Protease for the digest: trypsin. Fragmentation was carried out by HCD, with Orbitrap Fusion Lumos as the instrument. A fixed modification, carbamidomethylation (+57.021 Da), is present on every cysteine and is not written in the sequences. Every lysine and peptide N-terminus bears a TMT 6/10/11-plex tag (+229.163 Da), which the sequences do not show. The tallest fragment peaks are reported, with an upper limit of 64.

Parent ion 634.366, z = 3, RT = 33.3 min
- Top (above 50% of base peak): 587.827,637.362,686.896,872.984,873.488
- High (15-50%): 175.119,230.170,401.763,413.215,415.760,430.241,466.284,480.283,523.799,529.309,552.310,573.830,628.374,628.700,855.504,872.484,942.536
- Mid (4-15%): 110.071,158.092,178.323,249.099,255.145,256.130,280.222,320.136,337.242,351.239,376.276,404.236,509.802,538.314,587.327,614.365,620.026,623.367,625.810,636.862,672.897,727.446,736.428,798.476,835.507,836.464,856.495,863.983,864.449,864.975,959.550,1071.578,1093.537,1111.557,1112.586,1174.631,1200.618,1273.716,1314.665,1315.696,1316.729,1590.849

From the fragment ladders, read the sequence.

For precursor m/z 634.366 and charge 3+: neutral mass 1900.076 Da.

Here is the y series, read from the C-terminus and starting from water plus a proton (19.018):
y1 175.119: +156.101 = R
y(n) 430.241: +255.122 = a gap (residues unknown)
y(n) 529.309: +99.068 = V
y(n) 628.374: +99.065 = V
y(n) 727.446: +99.072 = V
y(n) 798.476: +71.030 = A
y(n) 855.504: +57.028 = G
y(n) 942.536: +87.032 = S
y(n) 1071.578: +129.042 = E
y(n) 1200.618: +129.040 = E
y(n) 1314.665: +114.047 = N
Beyond the last y ion, up to the whole peptide (MH+): 586.42 = K(+229.16) with the terminal +229.16

Beginning at a proton (1.007), read the b ions from the N-terminus:
b(n) 959.550: +958.543 = a gap (residues unknown)
b(n) 1273.716: +314.166 = a gap (residues unknown)

So far the sequence reads KNEESGAVVV<255.122>R, with masses in place of the unread parts.

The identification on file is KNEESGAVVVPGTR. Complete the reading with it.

PGT accounts for the 255.122 gap (calc. 255.122).
Whole peptide: calculated 1900.078 Da, measured 1900.076.

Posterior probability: 0.99
Matched peaks: 175.119 -> y1+ | 430.241 -> y4+ | 529.309 -> y5+ | 628.374 -> y6+ | 727.446 -> y7+ | 798.476 -> y8+ | 855.504 -> y9+ | 942.536 -> y10+ | 1071.578 -> y11+ | 1200.618 -> y12+ | 1314.665 -> y13+ | 351.239 -> b2++ | 415.760 -> b3++ | 959.550 -> b4+ | 480.283 -> b4++ | 523.799 -> b5++ | 552.310 -> b6++ | 587.827 -> b7++ | 1273.716 -> b8+ | 637.362 -> b8++ | 686.896 -> b9++ | 736.428 -> b10++ | 863.983 -> b13++ | 158.092 -> y1-NH3+ | 413.215 -> y4-NH3+ | 256.130 -> internal-PGT | 230.170 -> cleaved tag